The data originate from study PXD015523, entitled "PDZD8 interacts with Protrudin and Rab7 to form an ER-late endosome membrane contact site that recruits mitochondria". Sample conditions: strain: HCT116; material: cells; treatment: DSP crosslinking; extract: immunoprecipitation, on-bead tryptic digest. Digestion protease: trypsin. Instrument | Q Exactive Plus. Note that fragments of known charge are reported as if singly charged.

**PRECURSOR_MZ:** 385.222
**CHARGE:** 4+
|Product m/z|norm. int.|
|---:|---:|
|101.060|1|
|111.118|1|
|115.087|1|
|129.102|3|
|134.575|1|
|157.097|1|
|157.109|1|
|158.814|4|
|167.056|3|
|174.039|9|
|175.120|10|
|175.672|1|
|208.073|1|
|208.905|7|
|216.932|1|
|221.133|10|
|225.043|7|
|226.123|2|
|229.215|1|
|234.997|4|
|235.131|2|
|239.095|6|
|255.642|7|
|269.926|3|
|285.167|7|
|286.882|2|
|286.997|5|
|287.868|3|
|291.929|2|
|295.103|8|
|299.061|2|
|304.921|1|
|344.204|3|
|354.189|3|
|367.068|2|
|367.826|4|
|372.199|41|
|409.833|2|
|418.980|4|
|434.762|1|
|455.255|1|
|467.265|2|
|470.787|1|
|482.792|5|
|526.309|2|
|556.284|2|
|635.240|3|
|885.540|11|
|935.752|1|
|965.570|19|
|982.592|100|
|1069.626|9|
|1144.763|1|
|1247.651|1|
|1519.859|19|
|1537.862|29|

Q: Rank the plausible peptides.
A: RQSPSPSTRPIRR 99%

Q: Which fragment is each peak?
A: y(1) at 175.120; y(7) at 885.540; y(8) at 982.592; y(9) at 1069.626; b(2) at 285.167; b(3) at 372.199; b(4)^2+ at 235.131; b(5) at 556.284; b(12)^3+ at 455.255; y(1)-H2O at 157.109; y(7)-NH3^2+ at 434.762; y(8)-NH3 at 965.570; y(8)-H2O^2+ at 482.792; y(9)-H2O^2+ at 526.309; b(2)-NH3^2+ at 134.575; b(3)-H2O at 354.189; b(4)-H2O^2+ at 226.123; a(3) at 344.204; precursor at 1537.862

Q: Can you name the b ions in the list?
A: b2, b3, b4, b5 and b12.

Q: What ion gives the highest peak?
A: m/z: 982.592 | Ion: y(8) | Description: the last 8 residues (PSTRPIRR), charge 1+